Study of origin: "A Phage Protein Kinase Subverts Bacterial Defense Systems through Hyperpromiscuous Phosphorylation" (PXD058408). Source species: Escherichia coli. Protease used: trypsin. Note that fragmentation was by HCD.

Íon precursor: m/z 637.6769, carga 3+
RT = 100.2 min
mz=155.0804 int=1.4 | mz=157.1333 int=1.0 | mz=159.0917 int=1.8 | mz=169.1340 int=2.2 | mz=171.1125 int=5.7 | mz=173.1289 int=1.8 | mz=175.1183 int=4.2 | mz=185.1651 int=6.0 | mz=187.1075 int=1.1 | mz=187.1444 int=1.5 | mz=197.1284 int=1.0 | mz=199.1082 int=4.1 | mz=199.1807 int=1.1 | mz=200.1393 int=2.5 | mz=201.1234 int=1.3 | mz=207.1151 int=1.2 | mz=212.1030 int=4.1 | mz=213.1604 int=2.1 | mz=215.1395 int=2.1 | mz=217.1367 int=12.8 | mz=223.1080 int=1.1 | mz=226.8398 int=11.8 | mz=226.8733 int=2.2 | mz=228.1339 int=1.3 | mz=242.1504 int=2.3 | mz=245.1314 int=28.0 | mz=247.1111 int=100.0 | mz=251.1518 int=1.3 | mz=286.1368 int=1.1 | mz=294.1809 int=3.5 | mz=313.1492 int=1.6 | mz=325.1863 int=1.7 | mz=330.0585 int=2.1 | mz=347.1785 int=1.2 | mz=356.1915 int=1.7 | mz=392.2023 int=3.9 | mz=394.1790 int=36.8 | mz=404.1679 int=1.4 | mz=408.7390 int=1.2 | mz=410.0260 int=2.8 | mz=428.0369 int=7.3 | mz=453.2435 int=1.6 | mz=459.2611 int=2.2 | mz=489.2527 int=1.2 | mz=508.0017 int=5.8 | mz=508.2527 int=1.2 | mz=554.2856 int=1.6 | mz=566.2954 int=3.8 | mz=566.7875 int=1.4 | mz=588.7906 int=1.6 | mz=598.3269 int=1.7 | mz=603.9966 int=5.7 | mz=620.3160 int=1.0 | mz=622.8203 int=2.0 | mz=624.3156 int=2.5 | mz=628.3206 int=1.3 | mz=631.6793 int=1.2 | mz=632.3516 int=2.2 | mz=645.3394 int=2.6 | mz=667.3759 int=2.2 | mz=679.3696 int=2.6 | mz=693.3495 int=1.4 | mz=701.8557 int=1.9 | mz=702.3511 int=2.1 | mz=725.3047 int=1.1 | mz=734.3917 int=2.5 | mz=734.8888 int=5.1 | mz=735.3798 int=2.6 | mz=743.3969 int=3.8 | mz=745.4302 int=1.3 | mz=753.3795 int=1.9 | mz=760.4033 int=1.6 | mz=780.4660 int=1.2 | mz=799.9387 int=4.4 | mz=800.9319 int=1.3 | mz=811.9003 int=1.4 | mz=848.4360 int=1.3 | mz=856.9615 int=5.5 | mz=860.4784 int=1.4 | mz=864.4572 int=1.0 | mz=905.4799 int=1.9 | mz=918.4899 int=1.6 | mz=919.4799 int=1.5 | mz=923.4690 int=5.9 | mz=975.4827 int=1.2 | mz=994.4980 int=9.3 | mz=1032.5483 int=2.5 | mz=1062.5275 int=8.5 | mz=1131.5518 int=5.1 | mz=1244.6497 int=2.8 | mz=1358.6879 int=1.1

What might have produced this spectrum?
{"TPNIQIIHAGLEC(+57.02)GLFK": 0.99}

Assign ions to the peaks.
171.1125 a2
199.1082 b2
242.1504 internal AGL
294.1809 y2
313.1492 b3
325.1863 internal PNI
356.1915 internal NIQ
453.2435 internal PNIQ
459.2611 b8++
554.2856 b5
566.2954 y10++
603.9966 y16+++
622.8203 y11++
624.3156 y5
631.6793 parent-H2O+++
667.3759 b6
679.3696 y12++
734.3917 y13-H2O++
734.8888 y13-NH3++
743.3969 y13++
780.4660 b7
799.9387 y14++
848.4360 y7-H2O
856.9615 y15++
905.4799 y16++
923.4690 y8
994.4980 y9
1131.5518 y10
1244.6497 y11